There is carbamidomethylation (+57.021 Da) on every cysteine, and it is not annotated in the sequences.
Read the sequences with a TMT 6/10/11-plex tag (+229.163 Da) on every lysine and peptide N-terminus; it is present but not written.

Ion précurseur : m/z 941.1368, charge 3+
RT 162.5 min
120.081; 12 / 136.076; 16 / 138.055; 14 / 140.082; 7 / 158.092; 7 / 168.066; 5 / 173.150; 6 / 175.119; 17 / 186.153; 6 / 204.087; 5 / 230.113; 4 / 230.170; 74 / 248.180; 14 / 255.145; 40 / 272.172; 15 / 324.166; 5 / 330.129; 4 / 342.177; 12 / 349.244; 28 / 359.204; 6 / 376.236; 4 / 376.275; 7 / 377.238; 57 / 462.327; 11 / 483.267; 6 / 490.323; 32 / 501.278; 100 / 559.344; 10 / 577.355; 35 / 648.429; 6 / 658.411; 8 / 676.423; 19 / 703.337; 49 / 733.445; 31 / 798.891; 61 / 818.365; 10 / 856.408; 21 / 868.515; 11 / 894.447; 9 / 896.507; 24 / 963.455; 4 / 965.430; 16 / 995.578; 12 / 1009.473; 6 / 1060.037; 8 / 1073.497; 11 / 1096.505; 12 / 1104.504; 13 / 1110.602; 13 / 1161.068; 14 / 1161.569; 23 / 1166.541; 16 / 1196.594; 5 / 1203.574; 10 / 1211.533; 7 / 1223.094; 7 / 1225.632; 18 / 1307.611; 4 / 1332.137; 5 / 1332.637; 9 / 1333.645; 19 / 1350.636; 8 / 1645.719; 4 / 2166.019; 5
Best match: FISVGYVDDTQFVRFDSDAASPR
Confidence: firm
Mods: only the fixed ones
Chemical formula: C124[13C]4H190N31[15N]O40
Calculated mass: 2820.3922 Da
Precursor error: -1.3 ppm
Explained intensity: 86%
Bond coverage: 17 of 22
Measured neutral mass: 2820.389 Da
Order not fixed by the main ion series: T10-R14, S17-D18
Annotated peaks:
120.081; 12 imm(F) / 136.076; 16 imm(Y) / 138.055; 14 ? / 140.082; 7 ? / 158.092; 7 y_1-NH3+ / 168.066; 5 ? / 173.150; 6 ? / 175.119; 17 y_1+ / 186.153; 6 ? / 204.087; 5 ? / 230.113; 4 TQ internal / 230.170; 74 whole tag / 248.180; 14 ? / 255.145; 40 y_2-NH3+ / 272.172; 15 y_2+ / 324.166; 5 ? / 330.129; 4 VDD internal / 342.177; 12 y_3-NH3+ / 349.244; 28 a_1+ / 359.204; 6 y_3+ / 376.236; 4 ? / 376.275; 7 ? / 377.238; 57 b_1+ / 462.327; 11 a_2+ / 483.267; 6 y_5-H2O+ / 490.323; 32 b_2+ / 501.278; 100 y_5+ / 559.344; 10 b_3-H2O+ / 577.355; 35 b_3+ / 648.429; 6 a_4+ / 658.411; 8 b_4-H2O+ / 676.423; 19 b_4+ / 703.337; 49 y_7+ / 733.445; 31 b_5+ / 798.891; 61 y_14++ / 818.365; 10 y_8+ / 856.408; 21 y_15++ / 868.515; 11 a_6+ / 894.447; 9 ? / 896.507; 24 b_6+ / 963.455; 4 y_17++ / 965.430; 16 y_9+ / 995.578; 12 b_7+ / 1009.473; 6 ? / 1060.037; 8 b_16++ / 1073.497; 11 y_19++ / 1096.505; 12 ? / 1104.504; 13 y_10-NH3+ / 1110.602; 13 b_8+ / 1161.068; 14 b_18++ / 1161.569; 23 b_18++ isotope / 1166.541; 16 y_21++ / 1196.594; 5 b_19++ / 1203.574; 10 y_11-NH3+ / 1211.533; 7 ? / 1223.094; 7 y_22++ / 1225.632; 18 b_9+ / 1307.611; 4 ? / 1332.137; 5 ? / 1332.637; 9 ? / 1333.645; 19 ? / 1350.636; 8 y_12-NH3+ / 1645.719; 4 ? / 2166.019; 5 ?

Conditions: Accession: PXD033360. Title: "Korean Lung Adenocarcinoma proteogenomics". The sample under study is from Homo sapiens. Recorded for this sample: material: lung tissue; clinical group: never-smoker lung adenocarcinoma without EGFR or ALK alteration; extract: tryptic peptides, high-pH reversed-phase fraction, global proteome; fraction: 3. Digestion protease: trypsin. Fragmentation: HCD; instrument: Q Exactive.